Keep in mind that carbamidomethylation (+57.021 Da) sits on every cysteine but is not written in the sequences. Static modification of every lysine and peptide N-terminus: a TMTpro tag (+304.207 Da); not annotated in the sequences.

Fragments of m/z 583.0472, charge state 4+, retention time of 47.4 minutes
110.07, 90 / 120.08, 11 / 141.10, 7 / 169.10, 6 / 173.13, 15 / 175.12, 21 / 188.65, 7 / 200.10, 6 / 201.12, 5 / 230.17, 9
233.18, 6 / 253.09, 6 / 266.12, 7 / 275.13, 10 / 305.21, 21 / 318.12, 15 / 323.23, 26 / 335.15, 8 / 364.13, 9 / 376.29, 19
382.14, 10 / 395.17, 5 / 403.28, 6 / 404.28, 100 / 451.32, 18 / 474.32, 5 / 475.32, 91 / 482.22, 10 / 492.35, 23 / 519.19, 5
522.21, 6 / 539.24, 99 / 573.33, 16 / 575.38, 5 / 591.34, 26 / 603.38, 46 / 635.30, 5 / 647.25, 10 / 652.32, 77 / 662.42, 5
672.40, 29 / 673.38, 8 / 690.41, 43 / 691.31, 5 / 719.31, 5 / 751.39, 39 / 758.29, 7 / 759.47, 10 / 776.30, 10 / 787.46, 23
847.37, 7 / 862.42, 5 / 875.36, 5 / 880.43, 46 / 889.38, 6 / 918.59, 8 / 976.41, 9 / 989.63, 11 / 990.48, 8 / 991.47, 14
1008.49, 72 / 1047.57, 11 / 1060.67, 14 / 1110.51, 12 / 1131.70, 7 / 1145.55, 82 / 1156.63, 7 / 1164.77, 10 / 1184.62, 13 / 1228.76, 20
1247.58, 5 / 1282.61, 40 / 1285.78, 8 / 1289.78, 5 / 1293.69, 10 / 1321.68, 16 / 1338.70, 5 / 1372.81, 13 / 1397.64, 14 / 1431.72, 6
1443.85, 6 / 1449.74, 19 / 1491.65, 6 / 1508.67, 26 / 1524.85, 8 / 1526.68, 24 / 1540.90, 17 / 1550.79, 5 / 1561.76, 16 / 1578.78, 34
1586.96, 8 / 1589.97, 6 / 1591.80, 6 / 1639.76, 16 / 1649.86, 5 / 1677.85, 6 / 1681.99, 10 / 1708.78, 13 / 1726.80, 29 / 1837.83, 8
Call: VAQSIEDHHQEVIGFCR - 99%
Modified residues: only the fixed ones
Formula: C94[13C]7H158N28[15N]2O31S
Precursor error: -0.4 ppm
Cleavages seen: 16 of 16
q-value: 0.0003
Observed mass: 2328.160 Da
Labelled peaks:
- b1, 404.28
- y4, 539.24
- b2, 475.32
- imm H, 110.07
- y9, 1145.55
- y5, 652.32
- y8, 1008.49
- b3, 603.38
- y7, 880.43
- b4, 690.41
- y10, 1282.61
- y6, 751.39
- b11, 1578.78
- y14, 1726.80
- b4-18, 672.40
- y12-18, 1508.67
- y12, 1526.68
- whole tag, 305.21
- y1, 175.12
- a1, 376.29
- b10, 1449.74
- b9, 1321.68
- y13, 1639.76
- b11-17, 1561.76
- SI-28 internal, 173.13
- y2-17, 318.12
- y8-17, 991.47
- y11, 1397.64
- y14-18, 1708.78
- b8, 1184.62
- imm F, 120.08
- b7, 1047.57
- EDH internal, 382.14
- y3, 482.22
- HH internal, 275.13
- a9, 1293.69
- EDH-18 internal, 364.13
- y2, 335.15
- b4-17, 673.38
- y8-18, 990.48
- y15-17, 1837.83
- HQ internal, 266.12
- a8, 1156.63
- b10-18, 1431.72
- y4-17, 522.21
- AQ internal, 200.10
- b12, 1677.85
- DH internal, 253.09
- EDHH internal, 519.19
- a3, 575.38
- SI internal, 201.12
- a11, 1550.79
- y5-17, 635.30
- a12, 1649.86
- HQE internal, 395.17
- y7-18, 862.42
- a4, 662.42

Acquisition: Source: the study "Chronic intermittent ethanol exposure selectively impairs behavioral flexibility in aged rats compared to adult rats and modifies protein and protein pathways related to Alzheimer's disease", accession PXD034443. The sample originates from Rattus norvegicus. Conditions of this sample: material: hippocampus; time: aged (70 weeks old at start); tmt mix: ethanol gavage and water gavage rats; fraction: 18. Proteins were proteolysed with trypsin. These spectra were measured on Q Exactive HF.